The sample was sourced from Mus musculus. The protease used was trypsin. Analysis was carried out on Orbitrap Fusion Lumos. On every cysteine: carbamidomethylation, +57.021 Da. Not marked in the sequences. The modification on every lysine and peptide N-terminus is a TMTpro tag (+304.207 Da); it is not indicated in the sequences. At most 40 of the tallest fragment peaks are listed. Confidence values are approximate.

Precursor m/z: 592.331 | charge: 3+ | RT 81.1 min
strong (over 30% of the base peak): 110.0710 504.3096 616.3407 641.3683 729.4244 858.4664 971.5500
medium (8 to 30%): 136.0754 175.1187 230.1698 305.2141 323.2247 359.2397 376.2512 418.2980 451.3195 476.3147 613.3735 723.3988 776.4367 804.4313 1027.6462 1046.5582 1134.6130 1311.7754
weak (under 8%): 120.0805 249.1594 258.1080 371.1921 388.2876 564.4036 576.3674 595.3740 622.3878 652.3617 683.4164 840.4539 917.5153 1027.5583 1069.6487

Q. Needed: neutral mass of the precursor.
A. Computed: 1773.971 Da. Method: (m/z − 1.00728) × 3.

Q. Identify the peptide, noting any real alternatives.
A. AQHYLELGAEIAR, probability 0.99

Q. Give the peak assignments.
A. [(110.07, "H immonium"), (136.08, "Y immonium"), (175.12, "y1"), (258.11, "internal GAE"), (305.21, "cleaved tag"), (359.24, "y3"), (371.19, "internal ELGA"), (376.25, "b1"), (476.31, "a2"), (504.31, "b2"), (613.37, "a3"), (616.34, "y6"), (641.37, "b3"), (729.42, "y7"), (776.44, "a4"), (804.43, "b4"), (840.45, "y8-H2O"), (858.47, "y8"), (917.52, "b5"), (971.55, "y9"), (1046.56, "b6"), (1134.61, "y10")]

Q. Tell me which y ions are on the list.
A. y1, y3, y6, y7, y8, y9 and y10.

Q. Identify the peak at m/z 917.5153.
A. m/z 917.5153: b5, the first 5 residues (AQHYL), charge 1+.

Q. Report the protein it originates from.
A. Mannosyl-oligosaccharide 1,2-alpha-mannosidase IA (Man1a1, P45700), residues 496 to 508; it is shared, with other genes numbering 1.

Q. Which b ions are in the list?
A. b1, b2, b3, b4, b5 and b6.